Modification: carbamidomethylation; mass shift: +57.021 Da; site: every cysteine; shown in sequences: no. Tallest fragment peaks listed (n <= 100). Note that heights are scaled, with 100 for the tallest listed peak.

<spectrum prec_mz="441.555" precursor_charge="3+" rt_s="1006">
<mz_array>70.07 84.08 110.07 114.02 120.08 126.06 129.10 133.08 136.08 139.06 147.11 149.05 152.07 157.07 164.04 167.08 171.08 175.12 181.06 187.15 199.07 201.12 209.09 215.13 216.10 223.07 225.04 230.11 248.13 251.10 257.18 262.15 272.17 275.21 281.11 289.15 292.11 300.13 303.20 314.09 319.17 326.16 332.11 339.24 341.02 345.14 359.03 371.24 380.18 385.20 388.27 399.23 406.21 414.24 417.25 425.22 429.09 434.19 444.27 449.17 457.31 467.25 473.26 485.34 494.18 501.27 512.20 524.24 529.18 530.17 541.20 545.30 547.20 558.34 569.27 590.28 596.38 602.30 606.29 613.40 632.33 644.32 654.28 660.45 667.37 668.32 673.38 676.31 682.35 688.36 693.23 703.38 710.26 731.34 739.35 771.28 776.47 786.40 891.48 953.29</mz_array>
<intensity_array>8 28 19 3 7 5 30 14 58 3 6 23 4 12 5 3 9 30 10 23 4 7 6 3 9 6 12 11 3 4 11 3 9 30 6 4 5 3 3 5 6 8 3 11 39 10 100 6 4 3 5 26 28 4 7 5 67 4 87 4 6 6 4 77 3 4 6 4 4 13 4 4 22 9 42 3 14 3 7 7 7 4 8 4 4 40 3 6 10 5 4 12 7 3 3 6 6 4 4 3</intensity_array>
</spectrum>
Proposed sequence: SQESDYQPIKK
Match probability: 0.99
PTMs: none
Monoisotopic mass: 1321.6514 Da
Matched intensity: 28%
Bonds covered: 8 of 10
From protein: Intraflagellar transport protein 74 homolog (IFT74, Q96LB3)
Residues: 567-577
Species: Homo sapiens
Residues whose order the peaks leave open: S1-Q2, P8-I9
Peak assignments: 70.07 immonium P, 84.08 immonium K-NH3, 129.10 y1-H2O, 136.08 immonium Y, 147.11 y1, 199.07 b2-NH3, 216.10 b2, 275.21 y2, 332.11 int(ESD), 339.24 int(PIK), 345.14 b3, 485.34 y4, 529.18 b5-H2O, 530.17 b5-NH3, 547.20 b5, 596.38 y5-NH3, 613.40 y5, 693.23 b6-NH3, 710.26 b6, 776.47 y6, 891.48 y7

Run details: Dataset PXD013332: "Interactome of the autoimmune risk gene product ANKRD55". The sample comes from Homo sapiens. Conditions of this sample: strain: HEK293; material: cells; genotype: overexpression of FLAG-ANKRD55 isoform 001; extract: total protein extract, FLAG immunoprecipitate; method: nanoLC-MS/MS, LTQ Orbitrap XL, DDA CID. The peptides come from proteins digested with trypsin. The method of fragmentation was CID.